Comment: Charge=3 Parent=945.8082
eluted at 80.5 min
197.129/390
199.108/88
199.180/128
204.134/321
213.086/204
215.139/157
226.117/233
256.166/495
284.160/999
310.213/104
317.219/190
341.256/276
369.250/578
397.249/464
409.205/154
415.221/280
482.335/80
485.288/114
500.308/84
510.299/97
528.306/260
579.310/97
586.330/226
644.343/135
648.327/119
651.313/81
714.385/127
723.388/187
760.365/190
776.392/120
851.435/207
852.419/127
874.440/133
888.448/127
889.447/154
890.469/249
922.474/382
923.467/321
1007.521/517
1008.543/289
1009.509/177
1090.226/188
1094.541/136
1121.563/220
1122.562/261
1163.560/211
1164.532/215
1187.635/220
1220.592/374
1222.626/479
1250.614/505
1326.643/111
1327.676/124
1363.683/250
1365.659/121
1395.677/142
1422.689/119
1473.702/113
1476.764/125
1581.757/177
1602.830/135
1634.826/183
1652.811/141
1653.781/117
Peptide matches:
  SPVIIDNTNTQAWEMKPYVEMAIGK 90%
Modified residues: none | Precursor mass error: +1.6 ppm | Share of listed intensity explained: 35% | Backbone bonds with an ion: 10 of 24 | Protein: NEDD4-binding protein 2-like 2 (N4bp2l2, Q8JZS6) | Residues: 463-487 | Organism: Mus musculus | Residues the ladder does not order: S1-V3, D6-Q11, E14-K16, P17-V19, E20-A22, G24-K25
Annotated peaks:
204.134 → y2
256.166 → a3
284.160 → b3
310.213 → internal-PVI
317.219 → y3
369.250 → a4
397.249 → b4
648.327 → y6
1007.521 → y9
1094.541 → b19^2
1163.560 → y20^2
1365.659 → y24-H2O^2
1395.677 → y12
1422.689 → b13-H2O
1581.757 → y13
1634.826 → y14-H2O
1652.811 → y14

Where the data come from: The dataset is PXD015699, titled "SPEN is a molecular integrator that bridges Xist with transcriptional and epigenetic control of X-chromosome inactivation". The sample originates from Mus musculus. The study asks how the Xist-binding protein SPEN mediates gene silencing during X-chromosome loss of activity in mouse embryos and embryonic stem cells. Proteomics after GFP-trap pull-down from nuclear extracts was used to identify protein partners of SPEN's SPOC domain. The sample: material: nuclear extract; extract: GFP-trap immunoprecipitate. Proteins were subjected to digestion with trypsin. Fragment spectra were generated by HCD and measured on Q Exactive HF-X.